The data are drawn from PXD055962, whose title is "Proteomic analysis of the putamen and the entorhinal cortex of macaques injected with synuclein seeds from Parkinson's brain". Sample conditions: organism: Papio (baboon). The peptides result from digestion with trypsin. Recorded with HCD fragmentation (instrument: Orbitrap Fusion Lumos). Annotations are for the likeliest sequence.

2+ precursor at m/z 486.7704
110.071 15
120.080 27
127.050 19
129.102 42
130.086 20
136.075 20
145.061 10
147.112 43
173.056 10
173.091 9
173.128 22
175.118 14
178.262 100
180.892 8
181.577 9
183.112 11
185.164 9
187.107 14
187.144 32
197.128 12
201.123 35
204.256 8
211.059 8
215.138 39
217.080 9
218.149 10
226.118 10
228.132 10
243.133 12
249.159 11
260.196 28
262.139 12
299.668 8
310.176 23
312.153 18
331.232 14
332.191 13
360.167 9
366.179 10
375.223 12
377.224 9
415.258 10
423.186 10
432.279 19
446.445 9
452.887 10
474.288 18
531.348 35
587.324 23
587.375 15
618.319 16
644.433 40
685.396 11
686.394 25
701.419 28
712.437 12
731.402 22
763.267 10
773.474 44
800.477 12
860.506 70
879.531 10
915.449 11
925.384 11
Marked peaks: y1+ +K at 147.112, y2+ +L at 260.196, y3+ +D at 375.223, y4+ +V at 474.288, y5+ +I at 587.375, y6+ +N at 701.419, y7+ +V at 800.477, b2+ +GD at 173.056, y1-H2O+ at 129.102, y1-NH3+ at 130.086, a2+ at 145.061
Likeliest peptide: GDVNIVDLK
Reliability: 99%
Mods: none
Molecular formula: C42H73N11O15
Calculated mass: 971.5288 Da
Error: -2.6 ppm
Backbone bonds with an ion: 7 of 8
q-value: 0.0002
Protein: Phosphodiesterase (PDE1A, A0A8I5N413)
Residues the ladder does not order: G1-D2
Likely co-fragmented peptide: LSEIVTLAK (2+), giving b2+ at 201.123, y2+ at 218.149, y3+ at 331.232, y4+ at 432.279, y5+ at 531.348, y6+ at 644.433, y7+ at 773.474, y8+ at 860.506